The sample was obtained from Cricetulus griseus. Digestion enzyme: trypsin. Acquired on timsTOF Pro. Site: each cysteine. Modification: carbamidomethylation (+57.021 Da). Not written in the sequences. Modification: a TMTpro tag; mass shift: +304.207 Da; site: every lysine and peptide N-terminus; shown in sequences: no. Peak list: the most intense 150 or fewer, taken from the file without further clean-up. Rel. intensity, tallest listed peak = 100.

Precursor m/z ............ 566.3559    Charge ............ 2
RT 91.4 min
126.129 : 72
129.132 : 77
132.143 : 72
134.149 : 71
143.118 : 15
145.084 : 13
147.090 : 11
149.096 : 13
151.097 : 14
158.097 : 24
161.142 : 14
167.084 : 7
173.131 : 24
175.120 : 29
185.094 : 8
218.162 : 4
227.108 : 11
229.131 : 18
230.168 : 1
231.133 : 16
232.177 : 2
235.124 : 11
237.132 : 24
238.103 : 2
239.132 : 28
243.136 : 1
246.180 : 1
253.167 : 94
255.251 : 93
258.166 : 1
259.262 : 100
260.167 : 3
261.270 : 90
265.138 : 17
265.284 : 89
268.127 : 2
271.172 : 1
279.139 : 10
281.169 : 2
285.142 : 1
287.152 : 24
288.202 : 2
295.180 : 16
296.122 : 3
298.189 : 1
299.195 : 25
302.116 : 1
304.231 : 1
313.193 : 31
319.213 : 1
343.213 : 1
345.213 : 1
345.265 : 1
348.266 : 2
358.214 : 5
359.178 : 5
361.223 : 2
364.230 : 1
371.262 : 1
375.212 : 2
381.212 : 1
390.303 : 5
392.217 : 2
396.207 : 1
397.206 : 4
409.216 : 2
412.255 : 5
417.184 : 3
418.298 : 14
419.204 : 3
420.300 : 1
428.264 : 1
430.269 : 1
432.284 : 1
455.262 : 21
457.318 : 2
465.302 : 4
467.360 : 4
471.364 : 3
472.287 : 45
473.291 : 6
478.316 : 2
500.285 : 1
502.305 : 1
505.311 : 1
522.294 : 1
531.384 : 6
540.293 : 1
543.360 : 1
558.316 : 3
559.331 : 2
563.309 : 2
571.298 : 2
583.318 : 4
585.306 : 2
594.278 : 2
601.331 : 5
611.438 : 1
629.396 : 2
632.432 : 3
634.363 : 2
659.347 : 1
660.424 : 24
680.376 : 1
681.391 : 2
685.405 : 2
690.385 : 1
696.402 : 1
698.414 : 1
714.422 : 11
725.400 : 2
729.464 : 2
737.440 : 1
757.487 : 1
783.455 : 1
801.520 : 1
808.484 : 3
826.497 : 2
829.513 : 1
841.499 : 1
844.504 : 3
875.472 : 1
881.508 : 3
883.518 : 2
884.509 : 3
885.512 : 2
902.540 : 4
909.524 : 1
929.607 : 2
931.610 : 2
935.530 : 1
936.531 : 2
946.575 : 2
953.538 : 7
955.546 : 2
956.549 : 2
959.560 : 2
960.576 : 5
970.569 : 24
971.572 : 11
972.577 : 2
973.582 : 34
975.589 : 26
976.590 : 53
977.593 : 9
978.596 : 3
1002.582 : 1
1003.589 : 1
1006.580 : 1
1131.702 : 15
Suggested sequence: IIEPSLR
P(correct): 30%
Alternatives: n/a
Precursor neutral mass: 1130.697 Da
Fragment matches:
126.13,reporter
129.13,reporter
132.14,reporter
134.15,reporter
175.12,y1+
271.17,y2-NH3+
288.20,y2+
358.21,y3-NH3+
390.30,a1+
418.30,b1+
455.26,y4-NH3+
472.29,y4+
473.29,y4+ isotope
531.38,b2+
583.32,y5-H2O+
601.33,y5+
632.43,a3+
660.42,b3+
696.40,y6-H2O+
714.42,y6+
757.49,b4+
826.50,b5-H2O+
844.50,b5+
1131.70,prec+